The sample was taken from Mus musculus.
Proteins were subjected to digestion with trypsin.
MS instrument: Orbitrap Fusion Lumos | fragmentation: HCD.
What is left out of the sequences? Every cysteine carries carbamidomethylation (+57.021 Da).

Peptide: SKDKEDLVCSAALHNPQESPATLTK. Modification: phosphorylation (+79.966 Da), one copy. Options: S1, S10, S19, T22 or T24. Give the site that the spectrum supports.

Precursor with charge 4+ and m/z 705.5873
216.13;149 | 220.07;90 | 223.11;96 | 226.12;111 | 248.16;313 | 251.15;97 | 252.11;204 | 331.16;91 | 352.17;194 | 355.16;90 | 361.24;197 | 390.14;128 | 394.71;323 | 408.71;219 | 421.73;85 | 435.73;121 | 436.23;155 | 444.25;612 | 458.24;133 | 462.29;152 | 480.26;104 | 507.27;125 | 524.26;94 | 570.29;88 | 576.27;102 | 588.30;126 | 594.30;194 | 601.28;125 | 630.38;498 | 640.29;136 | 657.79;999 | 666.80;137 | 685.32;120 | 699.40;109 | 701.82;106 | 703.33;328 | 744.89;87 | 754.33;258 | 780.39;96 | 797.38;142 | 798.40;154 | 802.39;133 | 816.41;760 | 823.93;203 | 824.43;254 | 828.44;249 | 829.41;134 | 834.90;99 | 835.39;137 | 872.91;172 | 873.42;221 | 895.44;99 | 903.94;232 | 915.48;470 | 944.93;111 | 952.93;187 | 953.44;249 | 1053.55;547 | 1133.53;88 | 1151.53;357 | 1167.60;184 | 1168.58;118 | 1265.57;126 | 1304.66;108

Site: S19. Peptide: SKDKEDLVCSAALHNPQES[+79.9663]PATLTK. Ion(s) y4 at 462.29 and y6 at 630.38: match for S19, no match for T22. When tested against y2 at 248.16, y3 at 361.24 and y6 at 630.38, the placement at S19 holds and the placement at T24 does not. Putting the modification on S19 matches y7 at 797.38, y10 at 1151.53 and y11 at 1265.57; putting it on S10 does not.

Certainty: 0.99
Annotation: 216.13 (b2), 226.12 (int(PQ)), 248.16 (y2), 251.15 (int(LH)), 252.11 (int(HN)), 331.16 (b3), 352.17 (b6²⁺), 355.16 (int(PQE)), 361.24 (y3), 390.14 (int(CSAA)), 408.71 (b7²⁺), 436.23 (int(ALHN)), 458.24 (b8²⁺), 462.29 (y4), 570.29 (b5-H2O), 576.27 (y10²⁺), 588.30 (b5), 630.38 (y6), 685.32 (b6-H2O), 699.40 (y7-H3PO4), 701.82 (y12²⁺), 703.33 (b6), 744.89 (y14-H3PO4²⁺), 797.38 (y7), 798.40 (b7-H2O), 816.41 (b7), 823.93 (y16-H3PO4²⁺), 824.43 (y16-H3PO4²⁺+i), 828.44 (y8-H3PO4), 834.90 (b15²⁺), 872.91 (y16²⁺), 903.94 (y17-H3PO4²⁺), 915.48 (b8), 952.93 (y17²⁺), 1053.55 (y10-H3PO4), 1133.53 (y10-H2O), 1151.53 (y10), 1167.60 (y11-H3PO4), 1265.57 (y11), 1304.66 (y12-H3PO4)